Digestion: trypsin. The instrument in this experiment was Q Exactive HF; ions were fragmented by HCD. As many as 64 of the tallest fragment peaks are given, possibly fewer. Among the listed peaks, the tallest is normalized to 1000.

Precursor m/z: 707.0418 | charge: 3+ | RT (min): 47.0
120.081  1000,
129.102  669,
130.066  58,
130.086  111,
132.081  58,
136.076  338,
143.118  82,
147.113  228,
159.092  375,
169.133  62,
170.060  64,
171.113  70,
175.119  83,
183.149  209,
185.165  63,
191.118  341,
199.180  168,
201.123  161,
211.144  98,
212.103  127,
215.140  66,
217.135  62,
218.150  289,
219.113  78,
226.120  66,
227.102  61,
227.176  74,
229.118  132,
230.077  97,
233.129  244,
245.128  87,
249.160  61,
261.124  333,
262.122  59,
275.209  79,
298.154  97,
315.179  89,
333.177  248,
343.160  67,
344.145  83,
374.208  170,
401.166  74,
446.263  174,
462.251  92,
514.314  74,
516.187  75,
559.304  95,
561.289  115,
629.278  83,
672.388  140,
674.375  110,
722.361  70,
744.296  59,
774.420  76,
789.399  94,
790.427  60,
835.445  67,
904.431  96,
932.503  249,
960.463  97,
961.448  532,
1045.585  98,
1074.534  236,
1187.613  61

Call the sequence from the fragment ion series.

The uncharged mass of the precursor at m/z 707.0418 (3+) is 2118.104 Da.

The y ions, taken from the C-terminus, build up from water plus a proton (19.018):
y1 147.113: +128.095 = K
y2 218.150: +71.037 = A
y3 333.177: +115.027 = a gap consistent with D
y4 446.263: +113.086 = L/I
y5 561.289: +115.026 = D
y6 674.375: +113.086 = L/I
y7 789.399: +115.024 = D
y8 904.431: +115.032 = D
y9 961.448: +57.017 = G
y10 1074.534: +113.086 = L/I
y11 1187.613: +113.079 = L/I
Whole peptide (MH+) minus the last y ion: 931.50 = a gap of unknown composition

b ions: N-terminus first, starting mass one proton (1.007):
b2 315.179: +314.172 = a gap that may be K + W (this step gives no order)
b3 462.251: +147.072 = F
b4 559.304: +97.053 = P
b5 672.388: +113.084 = L/I
b7 932.503: +260.115 = a gap that may be L/I + M(+15.99), or P + Y (this step gives no order)
b8 1045.585: +113.082 = L/I

Combined: {314.172}FPL{260.115}LLGDDLDL{115.027}AK. These steps give only the mass of each gap. I and L are not distinguished.

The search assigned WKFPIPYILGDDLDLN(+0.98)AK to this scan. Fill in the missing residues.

The gap of 314.172 is WK, calculated 314.174.
The gap of 260.115 is PY, calculated 260.116.
The gap of 115.027 is N(+0.98), calculated 115.027.
Whole peptide: calculated 2118.104 Da, measured 2118.104.

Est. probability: 99%
Peak labels:
m/z 120.081: immonium F
m/z 129.102: y1-H2O
m/z 130.086: y1-NH3
m/z 136.076: immonium Y
m/z 143.118: internal LG-CO
m/z 147.113: y1
m/z 159.092: immonium W
m/z 171.113: internal LG
m/z 183.149: internal PI-CO
m/z 199.180: internal IL-CO
m/z 201.123: y2-NH3
m/z 211.144: internal PI
m/z 217.135: internal FP-CO
m/z 218.150: y2
m/z 227.176: internal IL
m/z 229.118: internal DL
m/z 233.129: internal PY-CO
m/z 245.128: internal FP
m/z 261.124: internal PY
m/z 298.154: b2-NH3
m/z 315.179: b2
m/z 333.177: y3
m/z 344.145: internal DDL
m/z 374.208: internal IPY
m/z 401.166: internal LGDD
m/z 446.263: y4
m/z 462.251: b3
m/z 559.304: b4
m/z 561.289: y5
m/z 672.388: b5
m/z 674.375: y6
m/z 789.399: y7
m/z 904.431: y8
m/z 932.503: b7
m/z 961.448: y9
m/z 1045.585: b8
m/z 1074.534: y10
m/z 1187.613: y11